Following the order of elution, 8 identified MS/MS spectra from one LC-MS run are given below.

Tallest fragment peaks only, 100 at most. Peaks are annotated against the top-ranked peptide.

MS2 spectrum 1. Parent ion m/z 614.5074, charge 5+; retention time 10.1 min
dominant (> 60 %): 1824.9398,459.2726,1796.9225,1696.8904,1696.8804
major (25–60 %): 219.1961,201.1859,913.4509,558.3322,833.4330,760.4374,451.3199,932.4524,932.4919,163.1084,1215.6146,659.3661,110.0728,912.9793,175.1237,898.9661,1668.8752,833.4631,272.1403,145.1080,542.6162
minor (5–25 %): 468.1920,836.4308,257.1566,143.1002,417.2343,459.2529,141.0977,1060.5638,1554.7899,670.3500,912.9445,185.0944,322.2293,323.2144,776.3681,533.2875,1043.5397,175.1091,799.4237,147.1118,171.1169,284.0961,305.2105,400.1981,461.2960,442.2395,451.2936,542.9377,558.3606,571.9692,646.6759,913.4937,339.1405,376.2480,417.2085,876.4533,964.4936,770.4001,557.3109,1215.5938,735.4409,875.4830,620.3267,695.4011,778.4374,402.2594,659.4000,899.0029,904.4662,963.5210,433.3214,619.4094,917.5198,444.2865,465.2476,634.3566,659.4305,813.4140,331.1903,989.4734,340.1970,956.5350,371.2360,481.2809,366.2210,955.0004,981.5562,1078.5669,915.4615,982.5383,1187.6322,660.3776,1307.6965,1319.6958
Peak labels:
mz,ion
272.1403,y2-NH3
400.1981,int. GEGR
417.2343,b4(2+)
433.3214,a1
442.2395,y4-NH3
459.2726,y4
465.2476,int. PPQAA
542.6162,b12(3+)
558.3322,y5
646.6759,b15(3+)
659.4000,y6
670.3500,b16(3+)
760.4374,y7
770.4001,b19(3+)
813.4140,b12(2+)
833.4330,b4
904.4662,b14-NH3(2+)
912.9793,b14(2+)
915.4615,y9-NH3
932.4919,y9
1060.5638,b17-NH3(2+)
1215.5938,b8-NH3
1554.7899,b11
1668.8752,a13
1696.8804,b13
1824.9398,b14
Ranked matches:
#1 (+304.21)-RQEDGEGRPPQAAQLAQGDTTVGINR (fairly confident, 90%)
Bonds covered: 12 of 25

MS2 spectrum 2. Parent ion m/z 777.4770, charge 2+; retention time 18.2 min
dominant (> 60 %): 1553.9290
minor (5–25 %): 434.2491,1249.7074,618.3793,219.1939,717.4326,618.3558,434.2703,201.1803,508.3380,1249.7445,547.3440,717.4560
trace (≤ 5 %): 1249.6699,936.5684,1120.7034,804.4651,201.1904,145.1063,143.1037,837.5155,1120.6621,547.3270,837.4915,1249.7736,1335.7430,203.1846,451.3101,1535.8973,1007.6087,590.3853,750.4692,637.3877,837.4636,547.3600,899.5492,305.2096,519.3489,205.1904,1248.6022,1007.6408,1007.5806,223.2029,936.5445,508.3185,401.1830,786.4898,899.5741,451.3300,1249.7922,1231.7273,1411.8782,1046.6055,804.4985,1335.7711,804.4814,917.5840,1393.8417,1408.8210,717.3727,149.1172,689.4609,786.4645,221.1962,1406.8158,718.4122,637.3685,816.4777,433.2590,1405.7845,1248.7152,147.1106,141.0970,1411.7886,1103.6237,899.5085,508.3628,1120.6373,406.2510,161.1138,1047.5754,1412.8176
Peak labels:
mz,ion
434.2491,b1
451.3101,y1
508.3380,y2
519.3489,a2
547.3440,b2
590.3853,a3
618.3793,b3
637.3877,y3
717.4560,b4
750.4692,y4
786.4645,b5-H2O
804.4814,b5
837.4915,y5
899.5492,b6-H2O
936.5684,y6
1007.6087,y7
1046.6055,b7
1103.6237,b8
1120.7034,y8
Ranked matches:
#1 (+304.21)-ELAVSIEGK(+304.21) (confident, 99%)
Bonds covered: 8 of 8

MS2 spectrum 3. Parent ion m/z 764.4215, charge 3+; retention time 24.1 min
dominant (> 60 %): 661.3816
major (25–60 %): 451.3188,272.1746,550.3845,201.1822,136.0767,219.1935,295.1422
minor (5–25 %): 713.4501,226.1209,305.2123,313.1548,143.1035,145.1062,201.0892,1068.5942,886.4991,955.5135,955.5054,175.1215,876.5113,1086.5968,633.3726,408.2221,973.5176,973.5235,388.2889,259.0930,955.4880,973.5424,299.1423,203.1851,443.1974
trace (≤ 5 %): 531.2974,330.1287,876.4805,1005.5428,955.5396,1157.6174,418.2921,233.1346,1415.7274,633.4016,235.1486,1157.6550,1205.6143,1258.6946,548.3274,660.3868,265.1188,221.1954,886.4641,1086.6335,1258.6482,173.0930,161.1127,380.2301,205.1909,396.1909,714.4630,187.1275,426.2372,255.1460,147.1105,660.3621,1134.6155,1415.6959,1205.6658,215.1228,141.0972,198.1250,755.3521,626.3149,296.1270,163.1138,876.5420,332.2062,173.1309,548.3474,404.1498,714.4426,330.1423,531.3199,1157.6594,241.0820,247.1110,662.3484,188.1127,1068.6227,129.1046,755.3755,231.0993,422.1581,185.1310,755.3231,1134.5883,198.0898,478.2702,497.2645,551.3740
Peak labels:
mz,ion
136.0767,immonium Y
201.0892,a2
231.0993,int. EE-CO
241.0820,int. EE-H2O
259.0930,int. EE
305.2123,intact tag
330.1287,int. AEE
422.1581,int. EEY
426.2372,int. PQSL
451.3188,y1
478.2702,b6-H2O(2+)
550.3845,y2
626.3149,int. PQSLAE
661.3816,b3
713.4501,y3
876.5113,y4
886.4991,b5
955.5135,b6-H2O
973.5235,b6
1005.5428,y5
1068.5942,b7-H2O
1086.5968,b7
1134.5883,y6
1157.6550,b8
1205.6143,y7
1415.7274,b10
Ranked matches:
#1 (+42.01)-ADK(+304.21)PQSLAEEYYVK(+304.21) (confident, 99%)
Bonds covered: 10 of 13

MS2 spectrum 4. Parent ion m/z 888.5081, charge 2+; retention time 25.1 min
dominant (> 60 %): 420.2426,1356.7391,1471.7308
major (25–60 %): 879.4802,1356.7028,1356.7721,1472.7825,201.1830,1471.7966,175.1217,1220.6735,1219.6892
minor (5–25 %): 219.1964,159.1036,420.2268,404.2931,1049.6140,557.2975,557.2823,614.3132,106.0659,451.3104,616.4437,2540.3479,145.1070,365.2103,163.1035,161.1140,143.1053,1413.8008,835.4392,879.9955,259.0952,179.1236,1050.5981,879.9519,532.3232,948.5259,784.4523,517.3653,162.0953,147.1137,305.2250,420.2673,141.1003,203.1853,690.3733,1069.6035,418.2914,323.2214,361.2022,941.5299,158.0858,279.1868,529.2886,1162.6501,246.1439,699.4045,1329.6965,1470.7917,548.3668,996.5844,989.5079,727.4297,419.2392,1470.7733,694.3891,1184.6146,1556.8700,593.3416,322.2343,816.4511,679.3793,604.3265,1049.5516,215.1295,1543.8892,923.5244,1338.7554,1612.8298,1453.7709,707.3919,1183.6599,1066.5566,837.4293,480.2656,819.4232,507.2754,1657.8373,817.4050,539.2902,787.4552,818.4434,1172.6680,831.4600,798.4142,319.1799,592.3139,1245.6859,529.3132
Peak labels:
mz,ion
175.1217,y1
420.2426,b1
529.3132,a2
539.2902,b2-H2O
557.2975,b2
592.3139,b8(2+)
593.3416,y5
614.3132,b3
707.3919,y6
835.4392,y7
879.4802,p-H2O(2+)
923.5244,b6-H2O
941.5299,b6
948.5259,y8
1069.6035,b7
1162.6501,y10
1183.6599,b8
1219.6892,y11
1356.7391,y12
1470.7733,b11-H2O
1471.7308,b11-NH3
Ranked matches:
#1 (+304.21)-DHGLTLQNFASIR (confident, 99%)
Bonds covered: 8 of 12

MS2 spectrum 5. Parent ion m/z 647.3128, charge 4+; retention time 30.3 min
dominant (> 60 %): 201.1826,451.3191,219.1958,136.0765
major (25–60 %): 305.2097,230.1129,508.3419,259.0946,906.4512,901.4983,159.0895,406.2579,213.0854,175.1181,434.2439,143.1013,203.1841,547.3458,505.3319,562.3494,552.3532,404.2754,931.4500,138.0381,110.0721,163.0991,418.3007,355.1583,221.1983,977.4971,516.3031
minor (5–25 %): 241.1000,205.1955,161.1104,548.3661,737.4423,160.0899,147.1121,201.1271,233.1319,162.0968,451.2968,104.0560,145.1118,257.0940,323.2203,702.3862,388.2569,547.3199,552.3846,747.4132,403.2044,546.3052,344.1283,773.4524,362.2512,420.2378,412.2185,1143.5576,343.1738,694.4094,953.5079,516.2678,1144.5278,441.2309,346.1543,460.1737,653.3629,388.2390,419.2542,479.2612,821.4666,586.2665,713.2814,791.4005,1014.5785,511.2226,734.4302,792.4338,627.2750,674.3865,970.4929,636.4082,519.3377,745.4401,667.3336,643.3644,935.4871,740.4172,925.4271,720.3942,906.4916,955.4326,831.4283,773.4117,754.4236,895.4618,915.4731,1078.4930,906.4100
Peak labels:
mz,ion
406.2579,b1
451.3191,y1
505.3319,b2
508.3419,y2
562.3494,b3
636.4082,y4
737.4423,y5
773.4117,b6-H2O
906.4512,b7
953.5079,y7
977.4971,b8
Ranked matches:
#1 (+304.21)-TVGGGDDAFNTFFSETGAGK(+304.21) (confident, 99%)
Bonds covered: 10 of 19

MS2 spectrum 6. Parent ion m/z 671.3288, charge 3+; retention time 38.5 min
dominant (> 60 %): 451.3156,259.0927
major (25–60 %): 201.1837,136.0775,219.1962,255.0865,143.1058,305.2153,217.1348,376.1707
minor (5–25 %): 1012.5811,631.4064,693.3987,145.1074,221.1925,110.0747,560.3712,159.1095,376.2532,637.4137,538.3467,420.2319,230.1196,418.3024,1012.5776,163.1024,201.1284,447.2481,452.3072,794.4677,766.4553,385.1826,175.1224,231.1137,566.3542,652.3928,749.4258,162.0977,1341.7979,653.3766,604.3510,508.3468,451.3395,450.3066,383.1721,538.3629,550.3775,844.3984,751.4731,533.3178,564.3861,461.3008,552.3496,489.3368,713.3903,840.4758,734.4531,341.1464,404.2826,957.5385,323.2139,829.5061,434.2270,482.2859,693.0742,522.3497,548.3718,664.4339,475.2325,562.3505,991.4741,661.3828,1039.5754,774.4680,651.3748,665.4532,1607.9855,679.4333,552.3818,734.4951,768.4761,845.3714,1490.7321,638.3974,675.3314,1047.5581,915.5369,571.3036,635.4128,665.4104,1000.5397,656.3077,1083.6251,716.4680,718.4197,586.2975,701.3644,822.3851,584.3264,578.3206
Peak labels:
mz,ion
136.0775,immonium Y
175.1224,y1
305.2153,intact tag
376.2532,b1
489.3368,b2
560.3712,b3
631.4064,b4
794.4677,b5
957.5385,b6
Ranked matches:
#1 (+304.21)-ALAAYYFGSEEAM(+15.99)IR (fairly confident, 90%)
Bonds covered: 7 of 14

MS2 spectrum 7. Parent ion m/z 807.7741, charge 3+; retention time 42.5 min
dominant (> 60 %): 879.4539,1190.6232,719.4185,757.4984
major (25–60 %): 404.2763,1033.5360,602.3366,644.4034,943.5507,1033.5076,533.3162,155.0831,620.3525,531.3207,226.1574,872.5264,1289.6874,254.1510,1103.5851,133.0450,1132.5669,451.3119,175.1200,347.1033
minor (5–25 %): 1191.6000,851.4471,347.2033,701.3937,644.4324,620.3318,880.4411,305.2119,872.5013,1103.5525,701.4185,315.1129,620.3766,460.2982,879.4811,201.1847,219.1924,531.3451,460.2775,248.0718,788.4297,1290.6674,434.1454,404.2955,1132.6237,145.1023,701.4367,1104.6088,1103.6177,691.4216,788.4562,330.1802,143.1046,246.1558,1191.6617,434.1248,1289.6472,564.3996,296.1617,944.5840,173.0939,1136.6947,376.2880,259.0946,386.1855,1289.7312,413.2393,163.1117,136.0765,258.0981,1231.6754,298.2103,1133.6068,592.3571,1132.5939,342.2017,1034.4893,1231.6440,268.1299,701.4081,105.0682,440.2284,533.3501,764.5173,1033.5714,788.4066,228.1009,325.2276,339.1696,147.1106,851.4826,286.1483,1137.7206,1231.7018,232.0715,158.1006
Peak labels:
mz,ion
155.0831,int. PG
175.1200,y1
246.1558,y2
248.0718,int. SC(+57.02)
254.1510,int. PGV
298.2103,int. ILA
305.2119,intact tag
315.1129,int. C(+57.02)PG
330.1802,y3-NH3
342.2017,int. DIL
347.1033,int. C(+57.02)AD
347.2033,y3
376.2880,a1
404.2763,b1
413.2393,int. ADIL
531.3207,y5
533.3162,b2
592.3571,a3
602.3366,b3-H2O
620.3525,b3
644.4034,y6
701.4185,b4-H2O
719.4185,b4
757.4984,y7
872.5264,y8
879.4539,b5
943.5507,y9
1033.5360,b7
1103.5851,y10
1132.5939,b8
1133.6068,b8 13C
1190.6232,y11
1231.6754,b9
1289.6874,y12
Ranked matches:
#1 (+304.21)-VESVC(+57.02)PGVVSC(+57.02)ADILAITAR (confident, 99%)
Bonds covered: 17 of 19

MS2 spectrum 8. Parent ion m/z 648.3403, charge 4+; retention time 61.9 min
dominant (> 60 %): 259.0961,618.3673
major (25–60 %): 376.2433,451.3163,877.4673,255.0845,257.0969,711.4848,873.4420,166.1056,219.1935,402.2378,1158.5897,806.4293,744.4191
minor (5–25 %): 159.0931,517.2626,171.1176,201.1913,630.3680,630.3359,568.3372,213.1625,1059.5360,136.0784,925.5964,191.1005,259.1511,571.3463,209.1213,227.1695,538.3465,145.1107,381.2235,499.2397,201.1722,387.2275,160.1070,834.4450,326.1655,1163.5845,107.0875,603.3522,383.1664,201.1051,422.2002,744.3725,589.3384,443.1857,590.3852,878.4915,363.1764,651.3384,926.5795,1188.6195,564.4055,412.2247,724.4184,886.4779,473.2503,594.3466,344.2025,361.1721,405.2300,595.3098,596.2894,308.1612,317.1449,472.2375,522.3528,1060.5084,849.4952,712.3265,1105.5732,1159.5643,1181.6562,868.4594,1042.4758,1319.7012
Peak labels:
mz,ion
159.0931,immonium W
376.2433,b1
402.2378,y3
517.2626,y4
590.3852,a3
618.3673,b3
630.3680,y5
806.4293,b5
873.4420,y7
877.4673,b6
1042.4758,y8-NH3
1059.5360,y8
1105.5732,b8
1158.5897,y9
1188.6195,b9-H2O
1319.7012,b10
Ranked matches:
#1 (+304.21)-ALEMGAVETLIVWENLDINR (confident, 99%)
Bonds covered: 12 of 19

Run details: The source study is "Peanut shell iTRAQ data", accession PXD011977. Material from Arachis hypogaea was analysed. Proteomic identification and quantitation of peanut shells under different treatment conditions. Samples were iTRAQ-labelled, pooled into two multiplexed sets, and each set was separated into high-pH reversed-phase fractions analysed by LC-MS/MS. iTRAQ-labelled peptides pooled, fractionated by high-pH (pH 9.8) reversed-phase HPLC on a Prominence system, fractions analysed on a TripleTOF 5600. Experimental condition: run type: fraction series; material: shell; extract: high-pH reversed-phase peptide fraction; itraq channels: mixed treatment conditions. Cleaved with trypsin. Data acquired on TripleTOF 5600.